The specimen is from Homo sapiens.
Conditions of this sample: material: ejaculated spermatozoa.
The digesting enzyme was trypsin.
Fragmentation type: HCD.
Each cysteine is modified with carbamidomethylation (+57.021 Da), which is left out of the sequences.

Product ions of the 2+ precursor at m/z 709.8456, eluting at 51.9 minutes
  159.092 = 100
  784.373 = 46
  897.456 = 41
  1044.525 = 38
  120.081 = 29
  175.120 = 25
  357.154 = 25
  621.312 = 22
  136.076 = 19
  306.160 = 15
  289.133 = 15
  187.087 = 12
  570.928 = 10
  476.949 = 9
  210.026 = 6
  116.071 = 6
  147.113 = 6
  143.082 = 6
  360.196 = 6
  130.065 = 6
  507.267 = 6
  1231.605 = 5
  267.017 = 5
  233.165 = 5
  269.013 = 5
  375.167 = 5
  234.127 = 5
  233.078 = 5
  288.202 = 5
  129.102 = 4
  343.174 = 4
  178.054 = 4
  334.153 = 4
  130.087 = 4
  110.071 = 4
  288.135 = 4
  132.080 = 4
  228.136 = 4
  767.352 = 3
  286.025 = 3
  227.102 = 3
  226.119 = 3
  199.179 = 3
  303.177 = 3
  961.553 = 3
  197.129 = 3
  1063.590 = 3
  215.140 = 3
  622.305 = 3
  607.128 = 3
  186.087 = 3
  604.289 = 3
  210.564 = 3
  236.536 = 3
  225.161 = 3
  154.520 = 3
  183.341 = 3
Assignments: 175.120 = y1 +R; 303.177 = y2 +Q; 360.196 = y3 +G; 507.267 = y4 +F; 621.312 = y5 +N; 784.373 = y6 +Y; 897.456 = y7 +L; 1044.525 = y8 +F; 375.167 = b3 +STW; 343.174 = y3-NH3; 604.289 = y5-NH3; 767.352 = y6-NH3; 357.154 = b3-H2O; 186.087 = internal GQ; 288.135 = internal TW; 306.160 = internal WF-CO; 334.153 = internal WF; 120.081 = immonium F; 136.076 = immonium Y; 159.092 = immonium W
Top candidate: STWFLYNFGQR
ID confidence: confident
Competing matches: none in contention
Formula: C68H91N17O17
Cleavages seen: 8 of 10
Species: Homo sapiens
Stretches of unproven order: S1-W3